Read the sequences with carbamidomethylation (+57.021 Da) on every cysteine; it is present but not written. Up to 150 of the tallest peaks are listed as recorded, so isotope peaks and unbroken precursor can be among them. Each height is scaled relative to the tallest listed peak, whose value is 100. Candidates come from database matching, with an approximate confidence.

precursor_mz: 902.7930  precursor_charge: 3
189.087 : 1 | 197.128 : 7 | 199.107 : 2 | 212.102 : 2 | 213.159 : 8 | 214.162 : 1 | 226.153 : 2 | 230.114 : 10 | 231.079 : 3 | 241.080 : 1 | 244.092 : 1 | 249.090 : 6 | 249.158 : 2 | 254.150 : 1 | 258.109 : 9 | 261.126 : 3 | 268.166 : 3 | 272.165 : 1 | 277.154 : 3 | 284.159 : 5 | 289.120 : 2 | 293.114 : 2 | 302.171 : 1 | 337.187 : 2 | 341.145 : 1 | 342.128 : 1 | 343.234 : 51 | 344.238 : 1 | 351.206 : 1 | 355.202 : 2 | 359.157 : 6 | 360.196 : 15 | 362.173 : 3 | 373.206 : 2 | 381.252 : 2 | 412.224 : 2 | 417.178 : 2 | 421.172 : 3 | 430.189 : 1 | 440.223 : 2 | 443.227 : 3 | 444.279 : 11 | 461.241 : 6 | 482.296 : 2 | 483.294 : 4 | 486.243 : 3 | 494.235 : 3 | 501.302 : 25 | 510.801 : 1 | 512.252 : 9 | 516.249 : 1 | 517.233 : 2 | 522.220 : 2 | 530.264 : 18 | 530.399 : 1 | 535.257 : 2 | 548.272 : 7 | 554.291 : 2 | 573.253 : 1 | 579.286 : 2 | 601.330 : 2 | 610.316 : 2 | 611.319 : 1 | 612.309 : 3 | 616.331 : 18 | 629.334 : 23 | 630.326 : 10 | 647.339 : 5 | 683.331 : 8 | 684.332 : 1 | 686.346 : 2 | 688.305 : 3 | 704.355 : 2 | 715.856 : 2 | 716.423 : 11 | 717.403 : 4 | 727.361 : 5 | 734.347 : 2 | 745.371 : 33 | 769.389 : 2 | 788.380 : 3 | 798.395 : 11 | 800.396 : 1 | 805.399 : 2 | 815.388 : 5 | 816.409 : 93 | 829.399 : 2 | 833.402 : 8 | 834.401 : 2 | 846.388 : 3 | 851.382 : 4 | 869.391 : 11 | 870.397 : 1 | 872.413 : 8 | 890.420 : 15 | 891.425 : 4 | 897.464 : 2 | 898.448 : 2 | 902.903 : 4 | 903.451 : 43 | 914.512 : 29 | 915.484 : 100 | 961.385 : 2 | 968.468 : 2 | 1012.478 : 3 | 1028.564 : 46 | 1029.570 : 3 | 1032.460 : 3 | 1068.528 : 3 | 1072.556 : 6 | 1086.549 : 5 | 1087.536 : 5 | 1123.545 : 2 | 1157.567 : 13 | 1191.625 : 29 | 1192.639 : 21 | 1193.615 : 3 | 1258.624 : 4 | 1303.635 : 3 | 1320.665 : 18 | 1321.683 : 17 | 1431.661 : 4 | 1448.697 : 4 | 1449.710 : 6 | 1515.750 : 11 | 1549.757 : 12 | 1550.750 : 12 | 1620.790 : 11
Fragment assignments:
ion	m/z
int. TS	189.09
int. PV	197.13
int. TP	199.11
int. TQ-H2O	212.10
b2	213.16
b2+i	214.16
int. TQ	230.11
int. M(ox)T-H2O	231.08
int. GEG	244.09
int. M(ox)T	249.09
int. YL-CO	249.16
int. GPV	254.15
int. QE	258.11
int. IM(ox)	261.13
int. PVA	268.17
int. YL	277.15
int. EY	293.11
int. GEGP	341.15
y3	343.23
y3+i	344.24
int. TQE	359.16
b3	360.20
int. IM(ox)T	362.17
int. QEY	421.17
int. ATQE	430.19
b4-H2O	443.23
y4	444.28
b4	461.24
y5-H2O	483.29
y5	501.30
int. TQEY	522.22
b5-H2O	530.26
b5	548.27
y6	616.33
b6-H2O	629.33
b6	647.34
b7-H2O	686.35
b7	704.36
y13-H2O²⁺	715.86
y7-H2O	727.36
y7	745.37
y8-H2O	798.40
b8-H2O	815.39
y8	816.41
b8	833.40
b8+i	834.40
b9-H2O	872.41
b9	890.42
b9+i	891.43
y9-H2O	897.46
y9-NH3	898.45
y9	915.48
y10	1028.56
y10+i	1029.57
b11-H2O	1068.53
b11	1086.55
y22²⁺	1123.55
b12	1157.57
y11	1191.63
b13	1258.62
y12-NH3	1303.64
y12	1320.67
y13	1448.70
y13+i	1449.71
b15	1515.75
y14	1549.76
y14+i	1550.75
y15	1620.79
Assignment: VIM(ox)TSVGEGPVATQEYLVAEDGTPVK (near certain)
Modifications: oxidation on M3
Formula: C118H192N28O42S
Precursor mass error: +3.8 ppm
Cleavages seen: 21 of 25
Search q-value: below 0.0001
Protein: Diphosphomevalonate decarboxylase (SMACR_03607, A0A8S8ZZ78)
Position in protein: 366-391
Species: Sordaria macrospora
Order not shown by the fragments: V1-I2, P10-V11, P24-K26

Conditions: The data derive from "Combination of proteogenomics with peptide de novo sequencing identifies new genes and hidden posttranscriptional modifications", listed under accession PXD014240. Derived from Sordaria macrospora. Recorded for this sample: strain: R19027 (wild type); genotype: wild type; genome: PRJNA391581; material: mycelium; time: 7 days; medium: BMM liquid medium; method: trypsin digestion, pH 8. Protein cleavage by trypsin.